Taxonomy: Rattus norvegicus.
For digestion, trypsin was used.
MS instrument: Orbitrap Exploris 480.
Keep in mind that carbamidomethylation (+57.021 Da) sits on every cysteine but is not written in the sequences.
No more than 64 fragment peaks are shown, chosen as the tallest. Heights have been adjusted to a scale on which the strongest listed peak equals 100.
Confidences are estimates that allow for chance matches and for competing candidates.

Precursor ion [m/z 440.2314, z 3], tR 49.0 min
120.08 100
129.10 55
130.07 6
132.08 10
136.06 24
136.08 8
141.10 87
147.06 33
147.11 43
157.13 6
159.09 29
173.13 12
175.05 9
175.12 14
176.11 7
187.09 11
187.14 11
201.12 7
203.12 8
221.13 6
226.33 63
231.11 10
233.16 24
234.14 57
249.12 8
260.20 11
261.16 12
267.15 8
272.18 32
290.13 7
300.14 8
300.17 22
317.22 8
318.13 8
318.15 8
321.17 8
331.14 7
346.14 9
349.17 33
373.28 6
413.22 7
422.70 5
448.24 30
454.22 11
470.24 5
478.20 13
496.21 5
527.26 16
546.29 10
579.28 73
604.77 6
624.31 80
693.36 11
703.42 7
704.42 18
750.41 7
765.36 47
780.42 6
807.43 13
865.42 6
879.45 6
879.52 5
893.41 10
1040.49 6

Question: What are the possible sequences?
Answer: LFFTSVPGGHEK (confidence 99%)

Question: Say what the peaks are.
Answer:
147.11 y1
413.22 y3
470.24 y4
527.26 y5
624.31 y6
261.16 b2
129.10 y1-H2O
233.16 a2
478.20 internal PGGHE
120.08 Imm-F

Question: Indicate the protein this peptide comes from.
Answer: Protein CUSTOS (Custos, Q5I034), residues 144 to 155; number of other genes with the same peptide: 2.

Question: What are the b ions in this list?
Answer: b2.

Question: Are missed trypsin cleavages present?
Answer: Zero.